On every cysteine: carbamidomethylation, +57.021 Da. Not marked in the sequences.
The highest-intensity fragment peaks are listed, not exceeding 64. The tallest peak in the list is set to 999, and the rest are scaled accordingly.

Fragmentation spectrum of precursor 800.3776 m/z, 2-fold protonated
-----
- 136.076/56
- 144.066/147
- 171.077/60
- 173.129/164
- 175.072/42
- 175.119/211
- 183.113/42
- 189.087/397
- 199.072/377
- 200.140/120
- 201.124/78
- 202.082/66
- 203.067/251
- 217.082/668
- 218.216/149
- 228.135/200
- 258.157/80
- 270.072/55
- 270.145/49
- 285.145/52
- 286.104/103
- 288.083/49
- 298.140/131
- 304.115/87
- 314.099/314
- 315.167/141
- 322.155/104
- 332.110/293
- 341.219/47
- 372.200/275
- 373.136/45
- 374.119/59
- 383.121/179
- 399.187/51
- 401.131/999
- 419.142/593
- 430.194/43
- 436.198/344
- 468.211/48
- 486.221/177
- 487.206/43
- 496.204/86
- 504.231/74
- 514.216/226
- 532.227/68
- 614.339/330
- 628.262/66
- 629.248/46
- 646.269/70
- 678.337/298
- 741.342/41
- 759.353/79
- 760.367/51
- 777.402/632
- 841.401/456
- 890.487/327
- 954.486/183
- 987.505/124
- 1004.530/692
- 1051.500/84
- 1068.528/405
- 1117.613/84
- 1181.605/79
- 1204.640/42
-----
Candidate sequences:
1) DTDSINLYK[+114.0429]NM[+15.9949]R - 0.99
Modifications: a diglycine remnant of ubiquitin on K9 and oxidation on M11
Molecular formula: C65H106N20O25S
Theoretical neutral mass: 1598.7359 Da
Share of listed intensity explained: 86%
Protein: Exportin-1 (XPO1, O14980)
Organism: Homo sapiens
Ions assigned:
-----
- 136.076/56 (immonium Y)
- 144.066/147 (none)
- 171.077/60 (none)
- 173.129/164 (internal-SI-CO)
- 175.072/42 (internal-DS-CO)
- 175.119/211 (y1)
- 183.113/42 (internal-SI-H2O)
- 189.087/397 (a2)
- 199.072/377 (b2-H2O)
- 200.140/120 (internal-IN-CO)
- 201.124/78 (internal-SI)
- 202.082/66 (none)
- 203.067/251 (internal-DS)
- 217.082/668 (b2)
- 218.216/149 (none)
- 228.135/200 (internal-IN)
- 258.157/80 (y2-CH4SO)
- 270.072/55 (none)
- 270.145/49 (none)
- 285.145/52 (none)
- 286.104/103 (none)
- 288.083/49 (none)
- 298.140/131 (none)
- 304.115/87 (a3)
- 314.099/314 (b3-H2O)
- 315.167/141 (internal-SIN)
- 322.155/104 (y2)
- 332.110/293 (b3)
- 341.219/47 (internal-INL)
- 372.200/275 (y3-CH4SO)
- 373.136/45 (none)
- 374.119/59 (none)
- 383.121/179 (none)
- 399.187/51 (none)
- 401.131/999 (b4-H2O)
- 419.142/593 (b4)
- 430.194/43 (internal-DSIN)
- 436.198/344 (y3)
- 468.211/48 (none)
- 486.221/177 (none)
- 487.206/43 (none)
- 496.204/86 (none)
- 504.231/74 (a5)
- 514.216/226 (b5-H2O)
- 532.227/68 (b5)
- 614.339/330 (y4-CH4SO)
- 628.262/66 (b6-H2O)
- 629.248/46 (b6-NH3)
- 646.269/70 (b6)
- 678.337/298 (y4)
- 741.342/41 (b7-H2O)
- 759.353/79 (b7)
- 760.367/51 (none)
- 777.402/632 (y5-CH4SO)
- 841.401/456 (y5)
- 890.487/327 (y6-CH4SO)
- 954.486/183 (y6)
- 987.505/124 (none)
- 1004.530/692 (y7-CH4SO)
- 1051.500/84 (y7-NH3)
- 1068.528/405 (y7)
- 1117.613/84 (y8-CH4SO)
- 1181.605/79 (y8)
- 1204.640/42 (y9-CH4SO)
-----

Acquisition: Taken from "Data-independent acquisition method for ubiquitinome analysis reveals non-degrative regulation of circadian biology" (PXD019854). In terms of species, the sample is from Homo sapiens. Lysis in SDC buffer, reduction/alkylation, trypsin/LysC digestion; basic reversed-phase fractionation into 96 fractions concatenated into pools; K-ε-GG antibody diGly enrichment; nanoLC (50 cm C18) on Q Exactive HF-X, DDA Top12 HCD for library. Sample conditions: strain: U2OS; material: cells; treatment: MG132 (proteasome inhibitor); dose: 10 µM; time: 4 h; medium: DMEM with 10% fetal bovine serum; extract: diGly (K-ε-GG) antibody enrichment; fraction: pool P1. The sample was digested using trypsin. Fragmentation type: HCD.